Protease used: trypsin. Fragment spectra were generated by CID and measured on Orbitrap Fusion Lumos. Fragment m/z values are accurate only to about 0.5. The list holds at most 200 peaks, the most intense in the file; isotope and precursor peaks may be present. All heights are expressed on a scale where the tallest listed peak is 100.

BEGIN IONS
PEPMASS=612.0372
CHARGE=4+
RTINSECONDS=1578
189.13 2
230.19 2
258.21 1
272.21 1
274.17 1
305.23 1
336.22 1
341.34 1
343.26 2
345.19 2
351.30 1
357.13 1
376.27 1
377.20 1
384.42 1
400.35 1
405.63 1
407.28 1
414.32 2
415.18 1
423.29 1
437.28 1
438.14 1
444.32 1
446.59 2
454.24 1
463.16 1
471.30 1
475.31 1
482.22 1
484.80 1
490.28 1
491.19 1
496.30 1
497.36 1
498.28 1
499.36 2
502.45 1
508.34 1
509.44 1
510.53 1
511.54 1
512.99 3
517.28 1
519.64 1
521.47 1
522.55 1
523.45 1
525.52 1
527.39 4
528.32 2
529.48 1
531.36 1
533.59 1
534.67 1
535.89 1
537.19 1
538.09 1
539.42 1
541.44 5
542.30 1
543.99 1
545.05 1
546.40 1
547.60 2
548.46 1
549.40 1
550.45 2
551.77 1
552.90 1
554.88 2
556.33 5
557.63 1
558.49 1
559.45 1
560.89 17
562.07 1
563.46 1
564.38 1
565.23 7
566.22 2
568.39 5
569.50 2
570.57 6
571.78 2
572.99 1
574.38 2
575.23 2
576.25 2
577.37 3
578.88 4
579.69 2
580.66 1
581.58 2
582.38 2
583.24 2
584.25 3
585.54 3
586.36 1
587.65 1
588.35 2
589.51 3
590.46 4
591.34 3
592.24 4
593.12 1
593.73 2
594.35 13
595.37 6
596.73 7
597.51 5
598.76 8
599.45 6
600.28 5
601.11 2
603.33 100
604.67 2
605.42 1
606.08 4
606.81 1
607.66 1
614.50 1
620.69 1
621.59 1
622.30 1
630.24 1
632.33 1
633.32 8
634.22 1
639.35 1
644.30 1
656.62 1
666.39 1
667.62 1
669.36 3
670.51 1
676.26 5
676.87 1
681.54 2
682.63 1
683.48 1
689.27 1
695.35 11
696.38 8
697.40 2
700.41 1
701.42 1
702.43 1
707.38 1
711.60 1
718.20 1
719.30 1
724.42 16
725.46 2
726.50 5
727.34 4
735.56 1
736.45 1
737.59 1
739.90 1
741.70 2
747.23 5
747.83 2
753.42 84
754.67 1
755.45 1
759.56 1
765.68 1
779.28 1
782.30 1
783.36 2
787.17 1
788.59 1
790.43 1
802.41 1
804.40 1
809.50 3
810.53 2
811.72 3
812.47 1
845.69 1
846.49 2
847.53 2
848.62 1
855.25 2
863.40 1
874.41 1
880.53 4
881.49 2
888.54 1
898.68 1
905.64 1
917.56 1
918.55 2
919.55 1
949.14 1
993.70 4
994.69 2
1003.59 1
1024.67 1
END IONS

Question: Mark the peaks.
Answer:
189.13  b(2)+
584.25  y(5)+
633.32  y(11)++ or y(18)+++
695.35  y(20)+++
724.42  y(21)+++
726.50  y(13)++
753.42  y(22)+++
809.50  y(7)+
810.53  y(7)+ isotope

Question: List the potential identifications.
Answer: STSSGETSSGLDADGHFKPSPQPR (confident, 99%)

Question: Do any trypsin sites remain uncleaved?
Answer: No missed cleavages.

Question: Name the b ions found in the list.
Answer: b2.